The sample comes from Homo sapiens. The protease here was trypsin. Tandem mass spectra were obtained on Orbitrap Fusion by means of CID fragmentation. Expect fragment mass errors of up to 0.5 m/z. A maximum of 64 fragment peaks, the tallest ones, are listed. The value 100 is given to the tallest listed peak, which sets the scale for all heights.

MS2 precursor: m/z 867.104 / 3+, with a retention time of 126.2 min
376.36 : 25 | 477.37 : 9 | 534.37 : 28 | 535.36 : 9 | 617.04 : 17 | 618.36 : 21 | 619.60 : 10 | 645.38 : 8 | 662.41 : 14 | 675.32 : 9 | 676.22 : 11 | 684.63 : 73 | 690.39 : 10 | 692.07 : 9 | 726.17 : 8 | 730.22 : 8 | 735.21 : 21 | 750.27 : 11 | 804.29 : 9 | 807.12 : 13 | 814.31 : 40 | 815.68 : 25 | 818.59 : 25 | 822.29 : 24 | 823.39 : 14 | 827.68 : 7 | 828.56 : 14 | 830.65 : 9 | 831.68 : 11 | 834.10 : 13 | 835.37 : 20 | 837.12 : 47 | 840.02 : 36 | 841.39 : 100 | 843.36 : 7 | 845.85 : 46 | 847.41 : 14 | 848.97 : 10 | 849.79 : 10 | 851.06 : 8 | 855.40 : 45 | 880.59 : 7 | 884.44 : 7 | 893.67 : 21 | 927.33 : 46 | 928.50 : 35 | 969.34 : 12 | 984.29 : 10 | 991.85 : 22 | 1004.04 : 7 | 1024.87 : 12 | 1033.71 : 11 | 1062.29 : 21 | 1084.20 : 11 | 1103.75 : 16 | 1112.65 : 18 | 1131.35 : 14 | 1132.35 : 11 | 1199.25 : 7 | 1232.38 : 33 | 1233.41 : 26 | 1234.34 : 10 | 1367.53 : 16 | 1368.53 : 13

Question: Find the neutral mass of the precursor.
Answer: Result 2598.290 Da; calc: (m/z − 1.00728) × 3.

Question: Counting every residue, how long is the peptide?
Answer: Residues: 19.

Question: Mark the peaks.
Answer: 376.36: y1, 477.37: y2, 534.37: y3, 535.36: y3 M+1, 617.04: b9^2, 618.36: b3, 662.41: y4, 684.63: y10^2, 735.21: y11^2, 804.29: y5-18, 814.31: b5, 815.68: b13^2, 822.29: y5, 823.39: y5 M+1, 827.68: y13-18^2, 837.12: y13^2, 880.59: b14-18^2, 884.44: y14-18^2, 893.67: y14^2, 927.33: b6, 928.50: b6 M+1, 969.34: y6, 984.29: b7, 991.85: y16^2, 1033.71: b16^2, 1062.29: b17^2, 1084.20: y7, 1112.65: b18^2, 1131.35: b8, 1132.35: b8 M+1, 1199.25: y8, 1232.38: b9, 1233.41: b9 M+1, 1367.53: y10, 1368.53: y10 M+1

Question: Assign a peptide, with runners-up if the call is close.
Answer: [TMT6plex]-LQM[Oxidation]PVLGM[Oxidation]TPADDFC[Carbamidomethyl]QGTK[TMT6plex]
ID confidence: confident
Next best: none

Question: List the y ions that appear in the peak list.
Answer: y1, y2, y3, y4, y5, y6, y7, y8, y10, y11, y13, y14 and y16.

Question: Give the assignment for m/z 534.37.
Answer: mz=534.37; ion=y3; description=the last 3 residues (GTK), charge 1+

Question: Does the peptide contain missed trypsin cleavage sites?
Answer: No missed cleavages.

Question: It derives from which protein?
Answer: Dihydropyrimidinase-related protein 4 (DPYSL4, O14531), residues 76 to 94.